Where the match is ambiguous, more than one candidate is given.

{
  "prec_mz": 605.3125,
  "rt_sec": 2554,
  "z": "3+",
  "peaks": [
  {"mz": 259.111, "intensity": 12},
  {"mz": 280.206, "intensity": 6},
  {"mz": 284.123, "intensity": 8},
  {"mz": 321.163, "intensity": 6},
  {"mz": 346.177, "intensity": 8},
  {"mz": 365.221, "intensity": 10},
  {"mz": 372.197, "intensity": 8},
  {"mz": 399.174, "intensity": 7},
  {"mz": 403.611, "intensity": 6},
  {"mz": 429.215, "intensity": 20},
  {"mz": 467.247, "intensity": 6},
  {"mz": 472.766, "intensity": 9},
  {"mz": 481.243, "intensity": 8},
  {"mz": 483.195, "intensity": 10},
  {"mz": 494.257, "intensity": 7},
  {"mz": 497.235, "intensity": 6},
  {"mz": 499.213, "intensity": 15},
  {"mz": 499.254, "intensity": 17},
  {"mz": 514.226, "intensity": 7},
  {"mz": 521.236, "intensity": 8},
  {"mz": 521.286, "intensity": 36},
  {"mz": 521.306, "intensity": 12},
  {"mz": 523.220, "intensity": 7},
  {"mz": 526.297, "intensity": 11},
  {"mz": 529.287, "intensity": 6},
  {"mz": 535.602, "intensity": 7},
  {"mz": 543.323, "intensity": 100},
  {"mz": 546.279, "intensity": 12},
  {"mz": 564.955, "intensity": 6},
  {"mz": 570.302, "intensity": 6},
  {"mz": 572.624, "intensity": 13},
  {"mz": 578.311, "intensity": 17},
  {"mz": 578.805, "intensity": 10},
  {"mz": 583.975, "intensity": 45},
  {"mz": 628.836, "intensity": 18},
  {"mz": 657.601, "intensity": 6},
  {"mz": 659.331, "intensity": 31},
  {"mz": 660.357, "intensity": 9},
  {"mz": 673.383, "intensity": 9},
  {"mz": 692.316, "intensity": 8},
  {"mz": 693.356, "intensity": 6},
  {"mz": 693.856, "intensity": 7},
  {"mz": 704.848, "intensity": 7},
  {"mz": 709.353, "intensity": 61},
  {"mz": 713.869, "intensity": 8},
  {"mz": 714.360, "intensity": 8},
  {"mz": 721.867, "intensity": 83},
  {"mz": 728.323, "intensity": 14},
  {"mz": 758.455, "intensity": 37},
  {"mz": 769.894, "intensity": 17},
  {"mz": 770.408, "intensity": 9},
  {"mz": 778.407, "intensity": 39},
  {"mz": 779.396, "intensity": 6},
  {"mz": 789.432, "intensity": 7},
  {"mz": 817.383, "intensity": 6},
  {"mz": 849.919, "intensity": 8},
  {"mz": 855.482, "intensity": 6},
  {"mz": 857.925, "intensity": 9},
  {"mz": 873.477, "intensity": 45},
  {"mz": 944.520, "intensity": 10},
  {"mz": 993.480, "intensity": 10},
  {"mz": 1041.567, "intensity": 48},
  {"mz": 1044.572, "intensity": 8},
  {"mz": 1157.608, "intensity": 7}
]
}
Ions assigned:
y5: 543.323
y7 +SK: 758.455
y8 +D: 873.477
y9 +A: 944.520
y9++: 472.766
y10 +P: 1041.567
y10++: 521.286
y11++ +N: 578.311
y12++ +T: 628.836
y13++ +E: 693.356
y14++ +G: 721.867
y15++ +L: 778.407
b2 +[+27.9949]-VM: 259.111
b3 +L: 372.197
b4 +G: 429.215
y5-NH3: 526.297
y8-H2O: 855.482
y15-NH3++: 769.894
internal-PAD: 284.123
internal-PADSK: 499.254
y13++ 13C: 693.856
Top candidate: [+27.9949]-VMLGETNPADSKPGTIR
Match probability: 0.80

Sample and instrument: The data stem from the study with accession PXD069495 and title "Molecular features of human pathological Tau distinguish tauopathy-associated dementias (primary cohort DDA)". Sample species: Homo sapiens. Recorded for this sample: material: cerebral cortex; clinical group: chronic traumatic encephalopathy; extract: sarkosyl-insoluble fraction. Enzyme used for proteolysis: trypsin. The data come from timsTOF Pro.